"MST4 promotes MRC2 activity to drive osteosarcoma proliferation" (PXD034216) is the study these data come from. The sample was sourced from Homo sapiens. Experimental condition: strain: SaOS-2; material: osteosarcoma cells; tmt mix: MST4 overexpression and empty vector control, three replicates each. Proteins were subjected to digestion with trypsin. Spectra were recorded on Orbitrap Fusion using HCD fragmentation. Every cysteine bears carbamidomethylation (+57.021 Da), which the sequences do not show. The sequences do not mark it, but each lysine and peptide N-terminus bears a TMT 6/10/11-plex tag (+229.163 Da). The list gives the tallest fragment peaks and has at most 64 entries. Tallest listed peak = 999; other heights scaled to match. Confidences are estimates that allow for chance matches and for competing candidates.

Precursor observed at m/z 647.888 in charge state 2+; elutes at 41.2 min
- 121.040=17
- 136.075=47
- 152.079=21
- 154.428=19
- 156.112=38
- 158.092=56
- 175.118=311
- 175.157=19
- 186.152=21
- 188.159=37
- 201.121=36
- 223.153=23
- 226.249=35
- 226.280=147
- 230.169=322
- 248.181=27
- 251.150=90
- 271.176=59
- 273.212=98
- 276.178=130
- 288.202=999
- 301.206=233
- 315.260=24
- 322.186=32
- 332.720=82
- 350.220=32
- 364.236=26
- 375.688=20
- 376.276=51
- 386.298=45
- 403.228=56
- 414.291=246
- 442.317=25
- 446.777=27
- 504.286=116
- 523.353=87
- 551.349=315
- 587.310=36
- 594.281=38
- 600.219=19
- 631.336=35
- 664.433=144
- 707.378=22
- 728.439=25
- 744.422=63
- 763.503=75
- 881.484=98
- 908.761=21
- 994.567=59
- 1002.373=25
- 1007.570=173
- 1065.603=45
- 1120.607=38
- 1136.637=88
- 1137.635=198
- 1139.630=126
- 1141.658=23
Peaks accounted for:
y1	175.118
y2	288.202
y3	403.228
y5	631.336
y6	744.422
y7	881.484
y8	994.567
b1	301.206
b2	414.291
b3	551.349
b4	664.433
b4^2	332.720
b5	763.503
b6^2	446.777
b7	1007.570
b7^2	504.286
y1-NH3	158.092
y2-NH3	271.176
a1	273.212
a2	386.298
a3	523.353
internal-LH-CO	223.153
internal-LH	251.150
internal-HLV	350.220
internal-LHL	364.236
whole tag	230.169
First choice: ALHLVEDLR 0.99
Molecular formula: C55[13C]4H100N15[15N]O16; Calculated mass: 1293.7608 Da; Share of listed intensity explained: 73%